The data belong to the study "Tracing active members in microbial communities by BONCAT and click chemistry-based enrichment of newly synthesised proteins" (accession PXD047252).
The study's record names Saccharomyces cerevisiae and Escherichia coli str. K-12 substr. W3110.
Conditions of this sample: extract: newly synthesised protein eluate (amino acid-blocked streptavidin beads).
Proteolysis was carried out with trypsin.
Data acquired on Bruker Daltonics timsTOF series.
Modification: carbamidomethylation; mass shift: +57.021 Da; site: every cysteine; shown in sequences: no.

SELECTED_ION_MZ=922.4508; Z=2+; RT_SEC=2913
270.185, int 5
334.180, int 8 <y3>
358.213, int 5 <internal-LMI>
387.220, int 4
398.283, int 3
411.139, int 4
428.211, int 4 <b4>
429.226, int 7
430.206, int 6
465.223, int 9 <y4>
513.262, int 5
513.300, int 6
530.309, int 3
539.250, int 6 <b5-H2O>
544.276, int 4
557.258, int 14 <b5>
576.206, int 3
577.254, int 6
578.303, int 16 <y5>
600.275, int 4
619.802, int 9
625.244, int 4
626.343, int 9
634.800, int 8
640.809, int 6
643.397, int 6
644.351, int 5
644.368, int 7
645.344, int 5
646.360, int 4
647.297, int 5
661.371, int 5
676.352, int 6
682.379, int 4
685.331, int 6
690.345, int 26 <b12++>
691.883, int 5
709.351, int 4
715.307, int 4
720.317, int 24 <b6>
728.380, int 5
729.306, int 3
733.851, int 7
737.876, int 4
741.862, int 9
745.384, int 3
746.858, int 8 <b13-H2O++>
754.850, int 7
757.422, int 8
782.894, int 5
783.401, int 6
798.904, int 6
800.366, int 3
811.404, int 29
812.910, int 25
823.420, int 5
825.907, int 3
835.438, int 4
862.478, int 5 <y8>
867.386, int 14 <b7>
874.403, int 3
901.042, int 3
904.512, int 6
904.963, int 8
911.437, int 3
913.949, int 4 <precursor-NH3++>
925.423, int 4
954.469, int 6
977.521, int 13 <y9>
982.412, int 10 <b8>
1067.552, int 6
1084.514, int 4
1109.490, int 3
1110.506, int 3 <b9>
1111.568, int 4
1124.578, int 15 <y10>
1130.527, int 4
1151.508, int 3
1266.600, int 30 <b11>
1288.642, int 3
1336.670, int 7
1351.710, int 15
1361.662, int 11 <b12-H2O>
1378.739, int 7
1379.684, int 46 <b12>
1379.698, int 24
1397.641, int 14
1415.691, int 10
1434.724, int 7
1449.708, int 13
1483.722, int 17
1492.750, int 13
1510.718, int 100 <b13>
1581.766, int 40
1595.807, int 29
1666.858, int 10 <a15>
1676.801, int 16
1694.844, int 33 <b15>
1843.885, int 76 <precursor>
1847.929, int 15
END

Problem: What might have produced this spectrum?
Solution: IGEQEYFDKGVLMIAM [99%]

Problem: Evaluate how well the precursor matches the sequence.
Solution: The calculated m/z is 922.4521, so the error is -1.4 ppm.

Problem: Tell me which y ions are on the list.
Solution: y3, y4, y5, y8, y9 and y10.